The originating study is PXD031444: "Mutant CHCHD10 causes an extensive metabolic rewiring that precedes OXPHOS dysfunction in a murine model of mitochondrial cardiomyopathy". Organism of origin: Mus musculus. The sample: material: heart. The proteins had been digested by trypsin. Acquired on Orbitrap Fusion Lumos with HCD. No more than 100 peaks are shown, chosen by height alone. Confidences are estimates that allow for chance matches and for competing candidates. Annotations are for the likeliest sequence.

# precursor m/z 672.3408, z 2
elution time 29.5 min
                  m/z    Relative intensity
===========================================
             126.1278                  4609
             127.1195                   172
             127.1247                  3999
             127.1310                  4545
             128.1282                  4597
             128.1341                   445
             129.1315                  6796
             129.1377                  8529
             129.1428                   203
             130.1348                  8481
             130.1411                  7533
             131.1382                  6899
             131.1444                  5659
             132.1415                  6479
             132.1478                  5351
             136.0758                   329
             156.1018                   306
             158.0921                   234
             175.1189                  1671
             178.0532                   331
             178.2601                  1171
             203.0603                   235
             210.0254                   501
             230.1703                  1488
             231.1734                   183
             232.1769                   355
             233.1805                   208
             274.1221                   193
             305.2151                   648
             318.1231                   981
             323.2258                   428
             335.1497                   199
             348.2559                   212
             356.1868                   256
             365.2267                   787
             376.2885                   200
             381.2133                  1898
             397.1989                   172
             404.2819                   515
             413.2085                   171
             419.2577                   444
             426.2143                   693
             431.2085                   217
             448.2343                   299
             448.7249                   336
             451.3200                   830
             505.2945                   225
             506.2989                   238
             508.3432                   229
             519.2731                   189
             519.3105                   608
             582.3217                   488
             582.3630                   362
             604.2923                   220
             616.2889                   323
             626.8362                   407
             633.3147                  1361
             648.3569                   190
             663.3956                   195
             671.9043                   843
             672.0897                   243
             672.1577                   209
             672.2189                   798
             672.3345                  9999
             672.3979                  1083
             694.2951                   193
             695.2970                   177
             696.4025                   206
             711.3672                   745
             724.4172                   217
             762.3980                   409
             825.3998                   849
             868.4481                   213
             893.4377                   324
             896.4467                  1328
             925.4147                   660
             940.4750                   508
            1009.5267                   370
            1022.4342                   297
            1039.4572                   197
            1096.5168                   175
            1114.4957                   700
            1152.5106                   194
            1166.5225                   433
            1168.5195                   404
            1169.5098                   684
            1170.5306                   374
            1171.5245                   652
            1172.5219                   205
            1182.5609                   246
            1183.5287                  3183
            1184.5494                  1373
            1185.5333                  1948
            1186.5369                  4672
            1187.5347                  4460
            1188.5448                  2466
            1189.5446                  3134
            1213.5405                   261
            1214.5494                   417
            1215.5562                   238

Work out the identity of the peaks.
126.1278 [reporter] | 127.1195 [reporter] | 127.1247 [reporter] | 127.1310 [reporter] | 128.1282 [reporter] | 128.1341 [reporter] | 129.1315 [reporter] | 129.1377 [reporter] | 129.1428 [reporter] | 130.1348 [reporter] | 130.1411 [reporter] | 131.1382 [reporter] | 131.1444 [reporter] | 132.1415 [reporter] | 132.1478 [reporter] | 136.0758 [Y immonium] | 158.0921 [y_1-NH3] | 175.1189 [y_1] | 305.2151 [intact tag] | 318.1231 [y_2-NH3] | 335.1497 [y_2] | 419.2577 [b_1] | 431.2085 [y_3-NH3] | 448.2343 [y_3] | 519.2731 [y_4] | 582.3217 [b_2] | 616.2889 [y_5-NH3] | 633.3147 [y_5] | 672.3345 [precursor²⁺] | 711.3672 [b_3] | 825.3998 [b_4] | 868.4481 [a_5] | 896.4467 [b_5] | 925.4147 [y_7] | 1009.5267 [b_6]

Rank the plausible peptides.
(+304.21)-NYENALC(+57.02)R (0.99)